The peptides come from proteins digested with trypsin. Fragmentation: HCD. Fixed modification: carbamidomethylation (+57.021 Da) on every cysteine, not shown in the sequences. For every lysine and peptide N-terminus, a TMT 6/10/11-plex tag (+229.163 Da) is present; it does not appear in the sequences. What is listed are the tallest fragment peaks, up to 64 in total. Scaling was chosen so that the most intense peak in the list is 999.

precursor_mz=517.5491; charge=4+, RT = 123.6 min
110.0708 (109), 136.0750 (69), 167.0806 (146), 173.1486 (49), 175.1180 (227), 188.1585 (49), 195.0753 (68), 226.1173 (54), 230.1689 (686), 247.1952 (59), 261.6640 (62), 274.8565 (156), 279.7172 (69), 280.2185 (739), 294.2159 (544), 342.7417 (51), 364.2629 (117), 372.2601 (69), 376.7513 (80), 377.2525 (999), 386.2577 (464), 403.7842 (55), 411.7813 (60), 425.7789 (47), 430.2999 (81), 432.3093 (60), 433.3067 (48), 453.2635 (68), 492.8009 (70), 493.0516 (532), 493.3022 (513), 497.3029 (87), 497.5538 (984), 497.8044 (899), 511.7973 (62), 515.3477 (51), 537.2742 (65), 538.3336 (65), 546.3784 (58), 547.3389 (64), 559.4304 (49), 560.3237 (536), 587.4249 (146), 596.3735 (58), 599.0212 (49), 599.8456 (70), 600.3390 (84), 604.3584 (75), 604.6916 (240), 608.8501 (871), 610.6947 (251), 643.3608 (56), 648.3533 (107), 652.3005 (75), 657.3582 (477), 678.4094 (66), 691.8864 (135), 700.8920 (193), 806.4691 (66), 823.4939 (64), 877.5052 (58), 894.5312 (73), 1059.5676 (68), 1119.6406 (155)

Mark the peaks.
{"y_1 +R": 175.1180, "y_5": 823.4939, "y_6 +A": 894.5312, "y_7++ +Q": 511.7973, "y_8 +P": 1119.6406, "y_8++": 560.3237, "y_9++ +P": 608.8501, "b_1 +K": 587.4249, "b_1++": 294.2159, "b_2++ +P": 342.7417, "y_2-NH3": 515.3477, "y_3-NH3": 678.4094, "y_5-NH3": 806.4691, "y_6-NH3": 877.5052, "y_9-NH3++": 600.3390, "y_10-H3PO4++": 643.3608, "y_11-H3PO4++": 691.8864, "b_3-H3PO4++": 377.2525, "b_4-H3PO4++": 425.7789, "b_6-H3PO4++": 538.3336, "a_1": 559.4304, "parent-H3PO4++++": 493.0516, "immonium Y": 136.0750, "tag ion": 230.1689, "parent-H3PO4++++ M+1": 493.3022}

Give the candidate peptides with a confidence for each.
1. KPS[Phospho]PPQAGAYKR (0.99)

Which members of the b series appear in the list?
b1 and b2.

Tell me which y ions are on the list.
y1, y5, y6, y7, y8 and y9.

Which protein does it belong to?
Parkin-co-regulated gene product (PACRG, B1B601), residues 101 to 112.

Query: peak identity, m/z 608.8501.
mz=608.8501; ion=y_9++; description=the last 9 residues (PPQAGAYKR), charge 2+